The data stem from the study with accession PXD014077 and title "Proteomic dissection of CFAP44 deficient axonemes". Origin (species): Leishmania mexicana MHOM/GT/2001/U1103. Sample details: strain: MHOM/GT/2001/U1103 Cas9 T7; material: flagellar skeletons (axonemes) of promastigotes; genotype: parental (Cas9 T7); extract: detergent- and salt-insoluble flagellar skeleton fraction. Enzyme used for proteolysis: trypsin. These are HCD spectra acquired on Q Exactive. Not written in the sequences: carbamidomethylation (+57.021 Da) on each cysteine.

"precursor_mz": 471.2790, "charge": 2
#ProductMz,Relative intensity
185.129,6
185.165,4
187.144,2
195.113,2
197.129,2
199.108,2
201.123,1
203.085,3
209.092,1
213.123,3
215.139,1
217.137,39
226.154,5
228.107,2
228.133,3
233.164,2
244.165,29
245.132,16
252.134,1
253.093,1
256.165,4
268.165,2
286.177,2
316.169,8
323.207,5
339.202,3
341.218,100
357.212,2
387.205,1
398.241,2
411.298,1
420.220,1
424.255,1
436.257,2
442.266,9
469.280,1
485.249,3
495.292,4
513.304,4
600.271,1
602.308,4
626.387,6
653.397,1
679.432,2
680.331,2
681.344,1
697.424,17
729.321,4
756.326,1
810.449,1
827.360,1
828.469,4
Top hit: LMALATPPK (prob. 99%)
Chemical formula: C43H76N10O11S; Calculated mass: 940.5416 Da; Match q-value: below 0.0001; Protein match: MIF4G domain-containing protein (LMXM_36_6060, E9AU41); Species: Leishmania mexicana
Labelled peaks:
341.218: y(3)
217.137: a(2)
244.165: y(2)
697.424: y(7)
245.132: b(2)
442.266: y(4)
316.169: b(3)
185.129: internal AL
626.387: y(6)
323.207: y(3)-H2O
226.154: y(2)-H2O
828.469: y(8)
256.165: internal ALA
513.304: y(5)
495.292: y(5)-H2O
213.123: y(4)-NH3++
203.085: internal MA
199.108: internal TP
357.212: internal ALAT
195.113: internal PP
268.165: internal LAT-H2O
286.177: internal LAT
424.255: y(4)-H2O
810.449: y(8)-H2O
387.205: internal MALA